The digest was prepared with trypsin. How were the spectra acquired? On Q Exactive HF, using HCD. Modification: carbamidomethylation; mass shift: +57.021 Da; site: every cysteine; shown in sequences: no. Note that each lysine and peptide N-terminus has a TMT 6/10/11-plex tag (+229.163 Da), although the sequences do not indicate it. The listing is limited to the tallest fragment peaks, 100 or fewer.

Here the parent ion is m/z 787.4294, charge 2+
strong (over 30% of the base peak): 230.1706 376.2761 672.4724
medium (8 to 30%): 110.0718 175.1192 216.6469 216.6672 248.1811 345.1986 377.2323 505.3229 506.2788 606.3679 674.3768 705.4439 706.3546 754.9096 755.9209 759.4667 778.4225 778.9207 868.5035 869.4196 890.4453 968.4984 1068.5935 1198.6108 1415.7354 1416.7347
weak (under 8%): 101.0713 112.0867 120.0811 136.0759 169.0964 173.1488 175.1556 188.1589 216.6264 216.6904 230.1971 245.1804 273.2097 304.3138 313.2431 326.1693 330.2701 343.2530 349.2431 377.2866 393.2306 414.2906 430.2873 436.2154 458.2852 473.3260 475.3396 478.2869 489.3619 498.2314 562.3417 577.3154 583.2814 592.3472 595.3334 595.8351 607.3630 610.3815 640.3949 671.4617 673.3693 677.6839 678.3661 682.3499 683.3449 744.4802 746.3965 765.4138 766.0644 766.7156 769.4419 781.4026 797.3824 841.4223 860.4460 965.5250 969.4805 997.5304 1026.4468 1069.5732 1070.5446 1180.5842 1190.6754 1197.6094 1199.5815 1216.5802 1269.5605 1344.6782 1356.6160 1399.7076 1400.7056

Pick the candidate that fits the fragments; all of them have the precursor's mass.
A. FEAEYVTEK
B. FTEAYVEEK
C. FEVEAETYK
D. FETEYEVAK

A. The b and y ions that match come to 14 for A, 7 for B, 7 for C and 5 for D.

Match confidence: 99%
Assigned peaks: 120.08 immonium F, 136.08 immonium Y, 230.17 whole tag, 349.24 a1, 376.28 y1, 377.23 b1, 478.29 a2, 505.32 y2, 506.28 b2, 577.32 b3, 606.37 y3, 678.37 a4, 705.44 y4, 706.35 b4, 778.42 p-H2O 2+, 778.92 p-NH3 2+, 841.42 a5, 868.50 y5, 869.42 b5, 968.50 b6, 997.53 y6, 1068.59 y7, 1180.58 b8-H2O, 1197.61 y8, 1198.61 y8 iso1